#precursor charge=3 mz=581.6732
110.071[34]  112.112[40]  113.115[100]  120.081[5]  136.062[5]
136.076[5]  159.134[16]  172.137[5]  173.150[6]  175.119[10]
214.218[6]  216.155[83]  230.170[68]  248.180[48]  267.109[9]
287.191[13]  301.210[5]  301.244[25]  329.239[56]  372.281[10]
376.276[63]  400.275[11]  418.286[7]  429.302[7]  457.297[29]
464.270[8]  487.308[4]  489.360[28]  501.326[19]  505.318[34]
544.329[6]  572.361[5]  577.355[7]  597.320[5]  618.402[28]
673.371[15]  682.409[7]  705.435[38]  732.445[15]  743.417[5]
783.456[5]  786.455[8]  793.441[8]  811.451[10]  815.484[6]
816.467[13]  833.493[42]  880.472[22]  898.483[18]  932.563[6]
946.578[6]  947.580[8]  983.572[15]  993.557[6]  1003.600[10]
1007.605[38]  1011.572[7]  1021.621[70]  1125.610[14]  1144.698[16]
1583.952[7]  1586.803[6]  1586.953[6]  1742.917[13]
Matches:
* [TMT6plex]-HETLTSLNLEK[TMT6plex]: near certain
Mods: a TMT 6/10/11-plex tag on the N-terminus and a TMT 6/10/11-plex tag on K11
Monoisotopic mass: 1741.9980 Da
Mass error: -0.1 ppm
Share of listed intensity explained: 29%
Cleavages seen: 7 of 10
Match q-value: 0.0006
Protein: Protein FAM162A (FAM162A, Q96A26)
Location: 129-139
Species: Homo sapiens
Order not shown by the fragments: H1-T3, L4-T5
Explained peaks:
tag ion	230.17
y1	376.28
immonium H	110.07
y2	505.32
y3	618.40
b6-H2O	880.47
b6	898.48
a7	983.57
y4	732.45
b8	1125.61
b5	811.45
b5-H2O	793.44
b7	1011.57
y6	932.56
b7-H2O	993.56
a5	783.46
b3	597.32
y2-H2O	487.31

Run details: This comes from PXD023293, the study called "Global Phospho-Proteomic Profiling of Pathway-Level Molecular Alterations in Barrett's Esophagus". Derived from Homo sapiens. Experimental condition: material: esophageal biopsy; multiplexed: Barrett's esophagus, paired adjacent normal and non-Barrett's control biopsies. Cleavage enzyme: trypsin. MS used: Q Exactive HF-X. These are deconvoluted peaks, so an ion of higher charge, the precursor included, can appear at its 1+ m/z.